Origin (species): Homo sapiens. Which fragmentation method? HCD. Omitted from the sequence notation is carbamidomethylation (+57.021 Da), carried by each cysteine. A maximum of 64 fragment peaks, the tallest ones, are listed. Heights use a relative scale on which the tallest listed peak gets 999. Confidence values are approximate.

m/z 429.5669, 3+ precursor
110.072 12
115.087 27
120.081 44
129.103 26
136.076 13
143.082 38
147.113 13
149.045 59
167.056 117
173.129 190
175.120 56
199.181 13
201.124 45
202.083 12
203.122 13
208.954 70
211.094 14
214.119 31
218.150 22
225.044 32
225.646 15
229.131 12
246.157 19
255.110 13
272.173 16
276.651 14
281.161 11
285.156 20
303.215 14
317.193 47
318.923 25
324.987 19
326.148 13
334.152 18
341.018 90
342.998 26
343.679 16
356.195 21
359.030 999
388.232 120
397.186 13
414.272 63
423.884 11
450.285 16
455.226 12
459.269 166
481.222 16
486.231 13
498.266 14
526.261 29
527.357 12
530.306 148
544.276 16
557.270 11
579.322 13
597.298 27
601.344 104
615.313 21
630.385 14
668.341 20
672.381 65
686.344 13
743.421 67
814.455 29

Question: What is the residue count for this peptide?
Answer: Length: 16 residues.

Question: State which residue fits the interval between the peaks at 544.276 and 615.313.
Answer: They sit 71.037 apart, and that matches alanine (A) (residue mass 71.037).

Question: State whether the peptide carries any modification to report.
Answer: No, there is none to report.

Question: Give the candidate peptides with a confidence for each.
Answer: SLGGSAAAAAAAAAAR, probability 0.99

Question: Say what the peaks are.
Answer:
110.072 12 unknown
115.087 27 unknown
120.081 44 unknown
129.103 26 unknown
136.076 13 unknown
143.082 38 unknown
147.113 13 unknown
149.045 59 unknown
167.056 117 unknown
173.129 190 a2
175.120 56 y1
199.181 13 unknown
201.124 45 b2
202.083 12 internal-GGS
203.122 13 unknown
208.954 70 unknown
211.094 14 unknown
214.119 31 internal-AAA
218.150 22 unknown
225.044 32 unknown
225.646 15 unknown
229.131 12 y2-NH3
246.157 19 y2
255.110 13 unknown
272.173 16 unknown
276.651 14 unknown
281.161 11 unknown
285.156 20 internal-AAAA
303.215 14 unknown
317.193 47 y3
318.923 25 unknown
324.987 19 unknown
326.148 13 unknown
334.152 18 unknown
341.018 90 unknown
342.998 26 unknown
343.679 16 unknown
356.195 21 unknown
359.030 999 unknown
388.232 120 y4
397.186 13 unknown
414.272 63 unknown
423.884 11 unknown
450.285 16 unknown
455.226 12 b6-H2O
459.269 166 y5
481.222 16 unknown
486.231 13 unknown
498.266 14 unknown
526.261 29 b7-H2O
527.357 12 unknown
530.306 148 y6
544.276 16 b7
557.270 11 unknown
579.322 13 unknown
597.298 27 b8-H2O
601.344 104 y7
615.313 21 b8
630.385 14 unknown
668.341 20 b9-H2O
672.381 65 y8
686.344 13 b9
743.421 67 y9
814.455 29 y10